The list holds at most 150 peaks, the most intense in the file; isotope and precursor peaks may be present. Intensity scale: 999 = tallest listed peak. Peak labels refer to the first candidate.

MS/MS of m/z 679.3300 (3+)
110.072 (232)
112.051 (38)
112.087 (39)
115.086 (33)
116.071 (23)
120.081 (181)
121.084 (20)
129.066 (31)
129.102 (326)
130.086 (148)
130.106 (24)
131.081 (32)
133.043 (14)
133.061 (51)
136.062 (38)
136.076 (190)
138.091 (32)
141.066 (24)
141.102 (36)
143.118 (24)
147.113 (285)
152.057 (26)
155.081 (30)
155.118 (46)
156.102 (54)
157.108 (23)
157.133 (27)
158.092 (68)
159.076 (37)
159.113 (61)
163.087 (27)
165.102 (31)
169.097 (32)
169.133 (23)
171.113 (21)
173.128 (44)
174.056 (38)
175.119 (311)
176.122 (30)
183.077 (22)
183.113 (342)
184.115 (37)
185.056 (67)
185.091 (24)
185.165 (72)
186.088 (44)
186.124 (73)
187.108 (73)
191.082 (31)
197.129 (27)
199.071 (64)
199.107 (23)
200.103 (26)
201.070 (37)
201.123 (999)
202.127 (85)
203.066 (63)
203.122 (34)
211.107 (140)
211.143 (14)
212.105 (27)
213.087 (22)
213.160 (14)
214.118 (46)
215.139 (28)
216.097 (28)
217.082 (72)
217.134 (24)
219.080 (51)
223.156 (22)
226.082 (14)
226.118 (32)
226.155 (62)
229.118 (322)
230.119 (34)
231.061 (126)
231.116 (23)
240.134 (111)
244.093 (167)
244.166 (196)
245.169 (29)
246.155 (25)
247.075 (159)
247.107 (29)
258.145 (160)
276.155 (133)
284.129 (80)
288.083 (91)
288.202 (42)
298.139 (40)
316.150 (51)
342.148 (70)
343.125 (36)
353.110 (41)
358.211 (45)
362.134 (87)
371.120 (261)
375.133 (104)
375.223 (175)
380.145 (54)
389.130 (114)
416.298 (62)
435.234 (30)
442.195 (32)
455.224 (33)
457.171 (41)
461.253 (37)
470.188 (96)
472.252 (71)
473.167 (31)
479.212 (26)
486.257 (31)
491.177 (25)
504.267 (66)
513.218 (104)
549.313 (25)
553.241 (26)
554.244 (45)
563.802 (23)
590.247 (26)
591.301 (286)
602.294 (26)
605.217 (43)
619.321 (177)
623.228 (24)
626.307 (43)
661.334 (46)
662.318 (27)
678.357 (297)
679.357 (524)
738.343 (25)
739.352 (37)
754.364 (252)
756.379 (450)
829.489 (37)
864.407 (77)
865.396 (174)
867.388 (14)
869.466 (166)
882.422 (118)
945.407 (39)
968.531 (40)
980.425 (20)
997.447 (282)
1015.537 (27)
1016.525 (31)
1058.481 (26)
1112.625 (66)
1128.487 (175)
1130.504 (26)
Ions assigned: 110.072: imm(H), 112.087: imm(R-NH3), 157.108: y1-H2O, 158.092: y1-NH3, 173.128: a2, 175.119: y1, 176.122: y1 iso1, 183.113: b2-H2O, 184.115: b2-H2O iso1, 201.123: b2, 202.127: b2 iso1, 240.134: b3-H2O, 258.145: b3, 288.202: y2, 435.234: b8(2+), 619.321: b6, 756.379: b7, 869.466: b8
Suggested sequence: LSGIM[Oxidation]THLSTEM[Oxidation]QESALR
Estimated confidence: 0.90
Modifications: oxidation on M5 and oxidation on M12
Molecular formula: C83H142N24O31S2
Calculated monoisotopic mass: 2034.9714 Da
Precursor mass error: -1.6 ppm
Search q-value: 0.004
From protein: Mediator of RNA polymerase II transcription subunit 23 (LOC118264556, A0A9R0CY03)
Position in protein: 45-62
Organism: Spodoptera frugiperda
Observed mass: 2034.968 Da

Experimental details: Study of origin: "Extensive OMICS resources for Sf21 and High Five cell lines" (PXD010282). Species in the dataset: Spodoptera frugiperda and Trichoplusia ni. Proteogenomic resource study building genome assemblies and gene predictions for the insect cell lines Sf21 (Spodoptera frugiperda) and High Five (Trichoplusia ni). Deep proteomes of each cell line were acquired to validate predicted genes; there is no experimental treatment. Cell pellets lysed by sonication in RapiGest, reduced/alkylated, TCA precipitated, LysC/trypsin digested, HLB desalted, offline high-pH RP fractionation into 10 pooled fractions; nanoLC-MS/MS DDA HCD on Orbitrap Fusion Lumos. Conditions of this sample: strain: Sf21; material: cells; extract: tryptic peptides, high pH reversed-phase prefractionated; method: MaxQuant Andromeda peak list, HCD FTMS. The protein sample was treated with trypsin for digestion. The software merged each recognised isotope cluster into one peak at charge 1.